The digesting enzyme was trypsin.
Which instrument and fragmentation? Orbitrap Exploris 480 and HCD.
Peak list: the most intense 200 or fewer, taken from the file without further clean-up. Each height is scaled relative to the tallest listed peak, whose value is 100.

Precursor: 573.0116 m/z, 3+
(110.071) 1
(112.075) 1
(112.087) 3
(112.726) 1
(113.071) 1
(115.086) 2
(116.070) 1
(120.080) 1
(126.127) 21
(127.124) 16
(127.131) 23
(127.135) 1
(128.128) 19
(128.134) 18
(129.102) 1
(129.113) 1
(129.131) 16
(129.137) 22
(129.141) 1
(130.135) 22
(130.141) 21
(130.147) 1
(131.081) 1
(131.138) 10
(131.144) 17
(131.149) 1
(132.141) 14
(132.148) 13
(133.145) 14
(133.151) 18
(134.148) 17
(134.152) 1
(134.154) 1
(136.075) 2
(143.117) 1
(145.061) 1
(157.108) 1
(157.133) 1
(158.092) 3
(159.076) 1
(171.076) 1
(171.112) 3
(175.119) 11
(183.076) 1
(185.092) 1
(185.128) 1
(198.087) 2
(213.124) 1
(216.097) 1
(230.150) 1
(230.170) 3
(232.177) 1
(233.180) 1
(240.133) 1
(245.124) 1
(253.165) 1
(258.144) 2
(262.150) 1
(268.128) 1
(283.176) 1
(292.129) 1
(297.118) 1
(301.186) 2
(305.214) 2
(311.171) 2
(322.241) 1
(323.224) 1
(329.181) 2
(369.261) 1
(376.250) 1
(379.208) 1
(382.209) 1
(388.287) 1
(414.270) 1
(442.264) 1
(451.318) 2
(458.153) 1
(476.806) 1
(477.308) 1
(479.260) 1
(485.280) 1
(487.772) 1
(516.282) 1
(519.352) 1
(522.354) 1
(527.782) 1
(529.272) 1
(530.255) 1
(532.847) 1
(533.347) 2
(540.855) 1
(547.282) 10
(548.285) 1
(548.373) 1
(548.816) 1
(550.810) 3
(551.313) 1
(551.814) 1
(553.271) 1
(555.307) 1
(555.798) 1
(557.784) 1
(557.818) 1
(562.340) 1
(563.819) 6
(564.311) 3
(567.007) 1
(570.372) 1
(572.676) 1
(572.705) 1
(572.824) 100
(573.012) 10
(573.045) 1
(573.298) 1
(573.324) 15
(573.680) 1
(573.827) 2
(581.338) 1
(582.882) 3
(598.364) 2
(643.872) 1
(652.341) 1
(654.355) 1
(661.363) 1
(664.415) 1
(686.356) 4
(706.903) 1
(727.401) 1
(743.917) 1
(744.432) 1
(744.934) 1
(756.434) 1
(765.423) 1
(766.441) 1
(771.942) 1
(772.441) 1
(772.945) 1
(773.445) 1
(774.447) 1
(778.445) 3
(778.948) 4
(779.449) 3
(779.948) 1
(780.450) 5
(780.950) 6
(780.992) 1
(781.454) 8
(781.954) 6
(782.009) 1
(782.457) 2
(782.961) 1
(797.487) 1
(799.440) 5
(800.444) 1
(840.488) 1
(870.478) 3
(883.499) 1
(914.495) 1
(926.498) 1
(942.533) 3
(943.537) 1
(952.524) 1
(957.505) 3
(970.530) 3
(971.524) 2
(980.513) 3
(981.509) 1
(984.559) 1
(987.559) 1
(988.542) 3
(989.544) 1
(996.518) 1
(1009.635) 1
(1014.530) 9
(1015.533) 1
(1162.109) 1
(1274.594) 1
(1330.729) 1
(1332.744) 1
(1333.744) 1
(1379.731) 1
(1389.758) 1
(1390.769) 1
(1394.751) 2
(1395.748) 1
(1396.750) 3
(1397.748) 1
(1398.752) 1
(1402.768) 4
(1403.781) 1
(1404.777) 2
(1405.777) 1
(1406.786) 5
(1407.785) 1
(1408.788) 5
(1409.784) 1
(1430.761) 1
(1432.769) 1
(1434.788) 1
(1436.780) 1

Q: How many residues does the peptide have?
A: Number of residues: 9.

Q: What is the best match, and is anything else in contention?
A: [+304.2071]-K[+304.2071]SQLVYQSR (prob. 0.99)

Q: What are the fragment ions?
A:
mz,ion
175.119,y(1)
262.150,y(2)
553.271,y(4)
652.341,y(5)
765.423,y(6)
980.513,y(8)
369.261,b(1)++
476.806,b(3)++
533.347,b(4)++
582.882,b(5)++
664.415,b(6)++
157.108,y(1)-H2O
158.092,y(1)-NH3
245.124,y(2)-NH3
567.007,prec-H2O+++
573.012,prec+++
112.087,immonium R-NH3
129.113,immonium R
136.075,immonium Y
305.214,tag ion
126.127,reporter ion
127.124,reporter ion
127.131,reporter ion
127.135,reporter ion
128.128,reporter ion
128.134,reporter ion
129.131,reporter ion
129.137,reporter ion
129.141,reporter ion
130.135,reporter ion
130.141,reporter ion
130.147,reporter ion
131.138,reporter ion
131.144,reporter ion
131.149,reporter ion
132.141,reporter ion
132.148,reporter ion
133.145,reporter ion
133.151,reporter ion
134.148,reporter ion
134.152,reporter ion
134.154,reporter ion
477.308,b(3)++ M+1
981.509,y(8) M+1

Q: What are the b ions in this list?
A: b1, b3, b4, b5 and b6.

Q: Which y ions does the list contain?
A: y1, y2, y4, y5, y6 and y8.

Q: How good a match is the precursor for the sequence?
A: theoretical_mz=573.0133; error=-2.9 ppm.